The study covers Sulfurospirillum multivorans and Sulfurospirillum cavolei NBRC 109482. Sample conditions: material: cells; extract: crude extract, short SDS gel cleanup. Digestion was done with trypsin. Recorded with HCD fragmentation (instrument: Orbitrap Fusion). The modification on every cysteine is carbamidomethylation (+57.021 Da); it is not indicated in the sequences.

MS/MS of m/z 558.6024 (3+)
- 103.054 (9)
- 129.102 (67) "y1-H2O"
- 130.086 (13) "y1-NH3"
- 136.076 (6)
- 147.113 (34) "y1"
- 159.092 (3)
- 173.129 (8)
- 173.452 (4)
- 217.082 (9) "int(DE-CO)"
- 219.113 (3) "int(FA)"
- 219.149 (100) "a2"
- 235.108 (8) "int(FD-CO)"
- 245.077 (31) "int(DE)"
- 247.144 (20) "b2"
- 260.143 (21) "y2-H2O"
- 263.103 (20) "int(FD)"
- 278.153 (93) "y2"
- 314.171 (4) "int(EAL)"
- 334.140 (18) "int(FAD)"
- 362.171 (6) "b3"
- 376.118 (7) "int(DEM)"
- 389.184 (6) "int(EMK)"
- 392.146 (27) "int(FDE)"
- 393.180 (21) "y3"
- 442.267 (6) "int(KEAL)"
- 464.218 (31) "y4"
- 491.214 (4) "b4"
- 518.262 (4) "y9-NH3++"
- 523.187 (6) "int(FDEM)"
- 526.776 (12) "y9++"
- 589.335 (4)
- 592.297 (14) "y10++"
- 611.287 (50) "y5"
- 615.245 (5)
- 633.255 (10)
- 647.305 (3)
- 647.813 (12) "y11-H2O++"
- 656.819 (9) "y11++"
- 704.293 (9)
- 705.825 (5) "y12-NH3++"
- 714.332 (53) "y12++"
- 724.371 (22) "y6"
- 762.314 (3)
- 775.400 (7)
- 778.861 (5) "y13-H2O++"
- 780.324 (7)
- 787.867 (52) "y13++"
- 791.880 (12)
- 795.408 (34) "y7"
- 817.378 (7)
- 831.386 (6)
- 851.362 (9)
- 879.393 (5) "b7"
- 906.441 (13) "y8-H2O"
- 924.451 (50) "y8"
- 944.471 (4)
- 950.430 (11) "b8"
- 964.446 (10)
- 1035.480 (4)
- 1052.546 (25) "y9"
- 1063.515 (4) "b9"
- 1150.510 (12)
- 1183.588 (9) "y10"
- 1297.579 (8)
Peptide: VFDEMKEALFADMK
Match confidence: 0.99
Lower-ranked matches: n/a
Modifications: none
Molecular formula: C75H116N16O23S2
Mass error: +0.8 ppm
Backbone bonds with an ion: 13 of 13
Neutral mass: 1672.785 Da